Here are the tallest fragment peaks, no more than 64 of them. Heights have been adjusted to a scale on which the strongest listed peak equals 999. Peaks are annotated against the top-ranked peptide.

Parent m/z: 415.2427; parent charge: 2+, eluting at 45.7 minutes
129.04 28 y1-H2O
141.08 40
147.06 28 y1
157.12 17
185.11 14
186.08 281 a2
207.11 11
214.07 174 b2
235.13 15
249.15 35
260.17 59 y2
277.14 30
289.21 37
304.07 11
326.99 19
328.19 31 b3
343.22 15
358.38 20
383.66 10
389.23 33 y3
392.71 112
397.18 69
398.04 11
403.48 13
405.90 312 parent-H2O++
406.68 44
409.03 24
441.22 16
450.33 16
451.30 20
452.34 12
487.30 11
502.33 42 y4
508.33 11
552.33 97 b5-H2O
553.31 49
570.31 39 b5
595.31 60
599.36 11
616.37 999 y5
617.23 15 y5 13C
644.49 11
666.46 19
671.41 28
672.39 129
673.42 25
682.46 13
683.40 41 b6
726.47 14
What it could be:
1) [Carbamidomethyl]-GVNLEIK - leaning

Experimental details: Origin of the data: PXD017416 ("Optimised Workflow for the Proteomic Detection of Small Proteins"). Sample origin: Bacillus subtilis subsp. subtilis str. 168. The proteins underwent trypsin digestion. MS/MS fragmentation: CID. Fragment m/z values are accurate only to about 0.5.